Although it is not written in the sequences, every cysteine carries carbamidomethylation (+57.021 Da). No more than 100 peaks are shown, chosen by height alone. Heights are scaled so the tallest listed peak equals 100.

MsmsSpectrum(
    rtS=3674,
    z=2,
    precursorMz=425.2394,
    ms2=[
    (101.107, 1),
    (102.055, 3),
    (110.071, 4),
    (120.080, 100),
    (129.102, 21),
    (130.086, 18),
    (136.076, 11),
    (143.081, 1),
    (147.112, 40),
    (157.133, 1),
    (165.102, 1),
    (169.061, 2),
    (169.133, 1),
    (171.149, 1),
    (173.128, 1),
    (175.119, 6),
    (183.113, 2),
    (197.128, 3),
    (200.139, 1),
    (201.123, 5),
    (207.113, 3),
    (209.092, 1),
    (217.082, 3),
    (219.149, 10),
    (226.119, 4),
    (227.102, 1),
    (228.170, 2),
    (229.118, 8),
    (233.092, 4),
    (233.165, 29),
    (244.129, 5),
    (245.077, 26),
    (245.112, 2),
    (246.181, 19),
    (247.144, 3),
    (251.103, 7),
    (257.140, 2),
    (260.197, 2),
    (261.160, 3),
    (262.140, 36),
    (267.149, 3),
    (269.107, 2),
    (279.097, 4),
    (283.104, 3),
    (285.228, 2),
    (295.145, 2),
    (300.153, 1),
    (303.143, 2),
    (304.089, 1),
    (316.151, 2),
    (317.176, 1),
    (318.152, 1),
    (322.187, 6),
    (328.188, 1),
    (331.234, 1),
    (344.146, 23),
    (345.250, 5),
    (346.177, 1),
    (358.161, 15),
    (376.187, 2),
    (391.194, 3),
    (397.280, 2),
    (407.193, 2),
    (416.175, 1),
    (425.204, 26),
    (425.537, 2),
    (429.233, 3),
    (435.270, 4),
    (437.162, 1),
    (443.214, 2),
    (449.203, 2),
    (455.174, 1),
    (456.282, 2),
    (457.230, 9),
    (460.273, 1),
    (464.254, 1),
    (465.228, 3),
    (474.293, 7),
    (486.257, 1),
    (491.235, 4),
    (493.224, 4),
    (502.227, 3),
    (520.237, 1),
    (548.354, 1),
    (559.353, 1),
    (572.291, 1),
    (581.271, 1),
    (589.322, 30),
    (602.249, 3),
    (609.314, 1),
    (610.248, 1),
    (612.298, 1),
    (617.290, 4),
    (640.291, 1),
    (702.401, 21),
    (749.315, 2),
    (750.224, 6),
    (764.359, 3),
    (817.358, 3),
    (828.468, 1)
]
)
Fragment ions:
101.107 → K immonium
102.055 → E immonium
120.080 → F immonium
129.102 → y1-H2O
130.086 → y1-NH3
147.112 → y1
201.123 → LD-CO internal
217.082 → DE-CO internal
228.170 → y2-H2O
229.118 → LD internal
233.165 → a2
245.077 → DE internal
246.181 → y2
261.160 → b2
328.188 → EVV internal
344.146 → DEV internal
345.250 → y3
358.161 → LDE internal
376.187 → b3
443.214 → DEVV internal
456.282 → y4-H2O
457.230 → LDEV internal
474.293 → y4
572.291 → y5-NH3
589.322 → y5
702.401 → y6
Match: FLDEVVK
Match confidence: near certain
PTMs: none
Theoretical neutral mass: 848.4644 Da
Mass error: -0.1 ppm
Share of listed intensity explained: 62%
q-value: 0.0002
Observed mass: 848.464 Da
Order not shown by the fragments: none

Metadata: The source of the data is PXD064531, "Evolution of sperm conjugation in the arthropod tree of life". Conditions of this sample: organism: Cuerna striata; material: spermatostyles (pooled from several males); extract: SDS-PAGE gel slice, in-gel tryptic digest; fraction: gel slice 3. The digesting enzyme was trypsin. The peptides were measured on Orbitrap Fusion Lumos.